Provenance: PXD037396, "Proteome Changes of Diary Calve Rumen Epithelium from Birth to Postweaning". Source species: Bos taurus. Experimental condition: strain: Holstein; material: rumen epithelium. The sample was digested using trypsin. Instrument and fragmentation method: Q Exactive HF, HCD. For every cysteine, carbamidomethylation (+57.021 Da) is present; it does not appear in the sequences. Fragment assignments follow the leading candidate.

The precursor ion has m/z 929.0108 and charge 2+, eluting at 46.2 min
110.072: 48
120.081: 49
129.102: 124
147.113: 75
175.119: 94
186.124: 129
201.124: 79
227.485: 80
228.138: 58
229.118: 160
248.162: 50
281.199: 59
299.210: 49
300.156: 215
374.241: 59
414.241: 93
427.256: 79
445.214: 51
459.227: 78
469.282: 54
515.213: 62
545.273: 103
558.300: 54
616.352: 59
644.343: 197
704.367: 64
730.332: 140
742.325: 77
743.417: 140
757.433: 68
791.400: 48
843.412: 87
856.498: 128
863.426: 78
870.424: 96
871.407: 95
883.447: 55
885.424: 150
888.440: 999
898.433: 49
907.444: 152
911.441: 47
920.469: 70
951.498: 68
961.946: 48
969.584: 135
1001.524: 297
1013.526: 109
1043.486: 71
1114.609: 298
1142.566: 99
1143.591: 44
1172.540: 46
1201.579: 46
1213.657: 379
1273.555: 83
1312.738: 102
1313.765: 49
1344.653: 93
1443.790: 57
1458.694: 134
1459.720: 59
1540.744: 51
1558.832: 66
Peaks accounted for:
y1-H2O 129.10
y1 147.11
b2 186.12
internal LD-CO 201.12
internal LD 229.12
b3-H2O 281.20
b3 299.21
y3 374.24
b4 414.24
internal DMVV 445.21
internal LDMV 459.23
internal PSGSAD 515.21
b5 545.27
a6 616.35
b6 644.34
y7 704.37
b7 743.42
y8 791.40
b8 856.50
y9-H2O 870.42
y9-NH3 871.41
y9 888.44
b9 969.58
y10 1001.52
y11 1114.61
y12 1213.66
y13 1312.74
y14 1443.79
y15 1558.83
Top candidate: GKLDMVVLLPSGSADNLK (99%)
Modifications: none
Formula: C81H141N21O26S
Mass error: -0.4 ppm
Bonds covered: 12 of 17
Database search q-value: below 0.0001
From protein: Serpin family B member 12 (SERPINB12, E1BDF5)
Residues: 270-287
Measured neutral mass: 1856.007 Da